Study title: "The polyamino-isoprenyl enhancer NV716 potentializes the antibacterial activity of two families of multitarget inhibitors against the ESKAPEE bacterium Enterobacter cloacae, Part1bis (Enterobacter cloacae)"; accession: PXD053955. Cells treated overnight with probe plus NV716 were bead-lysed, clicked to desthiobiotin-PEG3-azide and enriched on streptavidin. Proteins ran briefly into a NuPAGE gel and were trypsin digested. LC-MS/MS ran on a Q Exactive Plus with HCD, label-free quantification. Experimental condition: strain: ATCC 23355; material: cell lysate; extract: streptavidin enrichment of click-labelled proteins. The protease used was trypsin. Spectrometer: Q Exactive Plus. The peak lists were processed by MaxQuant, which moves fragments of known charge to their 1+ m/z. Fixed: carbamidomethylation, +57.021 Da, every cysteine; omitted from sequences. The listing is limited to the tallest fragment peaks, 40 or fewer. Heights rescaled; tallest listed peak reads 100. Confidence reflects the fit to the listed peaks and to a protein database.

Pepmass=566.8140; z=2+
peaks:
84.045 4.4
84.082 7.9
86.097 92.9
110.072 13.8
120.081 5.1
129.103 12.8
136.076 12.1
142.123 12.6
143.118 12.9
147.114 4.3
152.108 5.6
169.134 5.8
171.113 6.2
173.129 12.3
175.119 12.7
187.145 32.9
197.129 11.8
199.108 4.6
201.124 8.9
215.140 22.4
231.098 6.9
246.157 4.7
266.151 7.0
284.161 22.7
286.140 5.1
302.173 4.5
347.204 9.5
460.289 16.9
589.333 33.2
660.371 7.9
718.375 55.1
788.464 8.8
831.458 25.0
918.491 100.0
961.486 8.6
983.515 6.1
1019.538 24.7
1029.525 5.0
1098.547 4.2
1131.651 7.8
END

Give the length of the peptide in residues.
10 residues.

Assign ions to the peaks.
y(1) +R at 175.119; y(2) +A at 246.157; y(3) +T at 347.204; y(4) +L at 460.289; y(5) +E at 589.333; y(6) +E at 718.375; y(7) +L at 831.458; y(8) +S at 918.491; y(9) +T at 1019.538; b(2) +LT at 215.140; b(3) +S at 302.173; b(2)-H2O at 197.129; b(3)-H2O at 284.161; a(2) at 187.145; int. SL-CO at 173.129; int. SL at 201.124; imm. E-H2O at 84.045; imm. L/I at 86.097

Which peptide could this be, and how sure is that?
LTSLEELTAR
Match confidence: almost certain, 99%

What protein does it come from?
Hexitol phosphatase B (TUM16652_01830, A0ABD0BN74), residues 209 to 218 (not unique: other genes encoding it, 1).